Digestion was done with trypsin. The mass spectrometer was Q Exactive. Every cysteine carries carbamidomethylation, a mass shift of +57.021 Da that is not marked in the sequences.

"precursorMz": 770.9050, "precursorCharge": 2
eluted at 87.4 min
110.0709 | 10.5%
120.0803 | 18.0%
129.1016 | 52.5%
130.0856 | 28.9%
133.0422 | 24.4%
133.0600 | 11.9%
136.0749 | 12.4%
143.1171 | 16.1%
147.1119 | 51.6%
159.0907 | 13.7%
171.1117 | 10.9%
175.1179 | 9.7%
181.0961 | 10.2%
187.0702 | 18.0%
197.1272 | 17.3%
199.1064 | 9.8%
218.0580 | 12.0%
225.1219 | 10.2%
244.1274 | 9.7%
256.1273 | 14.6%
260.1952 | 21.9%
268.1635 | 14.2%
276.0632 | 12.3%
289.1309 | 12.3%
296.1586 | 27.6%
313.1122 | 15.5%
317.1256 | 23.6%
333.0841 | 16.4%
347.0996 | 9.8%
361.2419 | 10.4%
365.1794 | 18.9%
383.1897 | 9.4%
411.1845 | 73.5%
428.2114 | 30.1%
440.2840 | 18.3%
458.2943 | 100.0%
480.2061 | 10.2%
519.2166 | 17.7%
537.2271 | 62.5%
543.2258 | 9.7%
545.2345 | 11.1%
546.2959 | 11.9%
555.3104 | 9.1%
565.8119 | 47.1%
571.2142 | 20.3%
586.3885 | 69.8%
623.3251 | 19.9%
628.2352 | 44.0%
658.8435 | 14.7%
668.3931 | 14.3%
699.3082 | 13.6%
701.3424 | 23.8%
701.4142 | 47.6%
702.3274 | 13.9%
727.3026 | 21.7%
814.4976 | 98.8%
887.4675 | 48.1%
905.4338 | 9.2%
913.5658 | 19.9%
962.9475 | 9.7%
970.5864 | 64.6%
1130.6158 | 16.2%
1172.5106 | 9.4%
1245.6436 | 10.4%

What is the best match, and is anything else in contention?
- (-17.03)-QLADCGVLDKPTLK (prob. 99%)

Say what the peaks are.
y(1)-H2O: 129.1016
y(1)-NH3: 130.0856
immonium C(cam): 133.0422
y(1): 147.1119
internal-PT-CO: 171.1117
internal-PT-H2O: 181.0961
internal-AD: 187.0702
a(2): 197.1272
internal-PT: 199.1064
internal-CG: 218.0580
b(2): 225.1219
internal-DK: 244.1274
y(2): 260.1952
a(3): 268.1635
internal-DC: 276.0632
b(3): 296.1586
internal-CGV: 317.1256
internal-DCG: 333.0841
internal-ADC: 347.0996
y(3): 361.2419
a(4): 383.1897
b(4): 411.1845
y(4)-H2O: 440.2840
y(4): 458.2943
y(10)++: 565.8119
b(5): 571.2142
y(5): 586.3885
y(11)++: 623.3251
b(6): 628.2352
y(12)++: 658.8435
a(7): 699.3082
y(6): 701.4142
b(7): 727.3026
y(7): 814.4976
y(8): 913.5658
y(9): 970.5864
y(10): 1130.6158
y(11): 1245.6436

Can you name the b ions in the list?
b2, b3, b4, b5, b6 and b7.

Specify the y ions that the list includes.
y1, y2, y3, y4, y5, y6, y7, y8, y9, y10, y11 and y12.

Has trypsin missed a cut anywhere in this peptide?
No missed cleavages.